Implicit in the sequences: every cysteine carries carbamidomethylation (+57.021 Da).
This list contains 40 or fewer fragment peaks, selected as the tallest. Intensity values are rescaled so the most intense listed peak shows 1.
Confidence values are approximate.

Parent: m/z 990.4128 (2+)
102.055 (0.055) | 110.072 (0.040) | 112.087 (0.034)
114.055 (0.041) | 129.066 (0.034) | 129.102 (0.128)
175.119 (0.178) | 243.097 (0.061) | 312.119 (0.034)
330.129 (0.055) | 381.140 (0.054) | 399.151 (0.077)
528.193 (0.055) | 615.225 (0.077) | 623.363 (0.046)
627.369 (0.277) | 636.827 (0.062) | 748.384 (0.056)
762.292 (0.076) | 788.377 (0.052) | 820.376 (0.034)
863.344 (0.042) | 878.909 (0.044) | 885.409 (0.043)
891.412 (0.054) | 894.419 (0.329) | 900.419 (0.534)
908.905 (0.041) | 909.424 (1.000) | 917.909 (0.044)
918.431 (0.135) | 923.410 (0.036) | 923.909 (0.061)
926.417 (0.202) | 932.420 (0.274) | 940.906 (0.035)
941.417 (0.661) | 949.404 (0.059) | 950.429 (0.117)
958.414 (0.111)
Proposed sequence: (ac)-AESSESFTM(ox)ASS(ph)PAQRR 0.45; else (ac)-AESS(ph)ESFTM(ox)ASSPAQRR 0.15; else (ac)-AESSES(ph)FTM(ox)ASSPAQRR 0.15; else (ac)-AESSESFTM(ox)AS(ph)SPAQRR 0.05
The doubt is over which residue is modified.
Ions assigned, taking the likeliest candidate:
102.055	imm E
112.087	imm R-NH3
114.055	b1
175.119	y1
243.097	b2
312.119	b3-H2O
330.129	b3
399.151	b4-H2O
528.193	b5-H2O
615.225	b6-H2O
627.369	y5
762.292	b7-H2O
820.376	y15-H3PO4^2
863.344	b8-H2O
941.417	prec-H3PO4^2
958.414	prec-CH4SO^2

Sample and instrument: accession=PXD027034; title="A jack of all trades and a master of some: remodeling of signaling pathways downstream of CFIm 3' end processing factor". The sample analysed here came from Homo sapiens. The mass spectrometer was Q Exactive HF.